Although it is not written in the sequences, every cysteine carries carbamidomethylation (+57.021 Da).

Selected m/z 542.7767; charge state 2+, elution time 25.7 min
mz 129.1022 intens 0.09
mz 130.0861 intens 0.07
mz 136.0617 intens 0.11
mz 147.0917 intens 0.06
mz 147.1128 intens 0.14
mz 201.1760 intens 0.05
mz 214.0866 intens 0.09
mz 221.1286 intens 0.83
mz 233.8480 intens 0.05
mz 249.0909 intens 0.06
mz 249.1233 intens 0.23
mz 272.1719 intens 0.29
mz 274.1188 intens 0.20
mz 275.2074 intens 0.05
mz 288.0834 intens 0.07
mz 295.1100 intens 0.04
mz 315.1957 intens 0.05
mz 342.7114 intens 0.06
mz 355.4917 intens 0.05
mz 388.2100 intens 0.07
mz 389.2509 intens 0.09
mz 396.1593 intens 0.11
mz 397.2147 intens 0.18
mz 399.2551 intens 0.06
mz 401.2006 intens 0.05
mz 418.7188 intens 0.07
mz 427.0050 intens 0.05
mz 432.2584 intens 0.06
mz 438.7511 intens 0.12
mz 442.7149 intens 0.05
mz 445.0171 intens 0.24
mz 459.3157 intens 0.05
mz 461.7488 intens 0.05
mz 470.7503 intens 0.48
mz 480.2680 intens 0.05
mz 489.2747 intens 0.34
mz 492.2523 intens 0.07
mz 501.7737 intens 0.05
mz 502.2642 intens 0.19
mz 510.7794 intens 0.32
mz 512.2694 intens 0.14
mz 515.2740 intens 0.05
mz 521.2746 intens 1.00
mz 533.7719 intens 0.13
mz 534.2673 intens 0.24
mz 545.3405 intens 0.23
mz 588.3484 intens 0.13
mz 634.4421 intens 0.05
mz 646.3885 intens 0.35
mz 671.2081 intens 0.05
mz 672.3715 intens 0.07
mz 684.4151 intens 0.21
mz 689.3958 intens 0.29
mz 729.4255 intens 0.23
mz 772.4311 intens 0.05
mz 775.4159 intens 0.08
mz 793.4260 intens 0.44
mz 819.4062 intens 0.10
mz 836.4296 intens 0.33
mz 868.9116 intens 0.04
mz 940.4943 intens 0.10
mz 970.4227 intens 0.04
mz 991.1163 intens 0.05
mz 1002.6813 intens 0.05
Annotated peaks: 470.7503 y8²⁺ | 793.4260 y7 | 646.3885 y6 | 510.7794 parent-CH4SO²⁺ | 534.2673 parent-NH3²⁺ | 545.3405 y5 | 729.4255 y7-CH4SO | 274.1188 b2-H2O | 397.2147 y7²⁺ | 147.1128 y1 | 533.7719 parent-H2O²⁺ | 438.7511 y8-CH4SO²⁺ | 396.1593 int(FM(+15.99)T) | 940.4943 y8 | 129.1022 y1-H2O | 389.2509 y3 | 775.4159 y7-H2O | 388.2100 y7-H2O²⁺ | 130.0861 y1-NH3 | 275.2074 y2 | 461.7488 y8-H2O²⁺
Sequence: (+43.01)-TFM(+15.99)TGVNKK, probability 85%
PTMs: carbamylation on the N-terminus and oxidation on M3 | Formula: C46H77N13O15S | Mass error: +0.5 ppm | Matched intensity: 39% | Backbone bonds with an ion: 7 of 8 | From protein: Uncharacterized protein (cbdbA1320, A0A916KN05) | Position in protein: 22-30 | Organism: Dehalococcoides mccartyi | Observed mass: 1083.539 Da

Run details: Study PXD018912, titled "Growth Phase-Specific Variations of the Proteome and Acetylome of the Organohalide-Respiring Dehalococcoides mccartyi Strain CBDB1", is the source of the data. Sample species: Dehalococcoides mccartyi CBDB1. Recorded for this sample: strain: CBDB1; material: cells; medium: carbonate-buffered synthetic medium with acetate, hydrogen and 1,2,3-trichlorobenzene. Proteins were subjected to digestion with trypsin.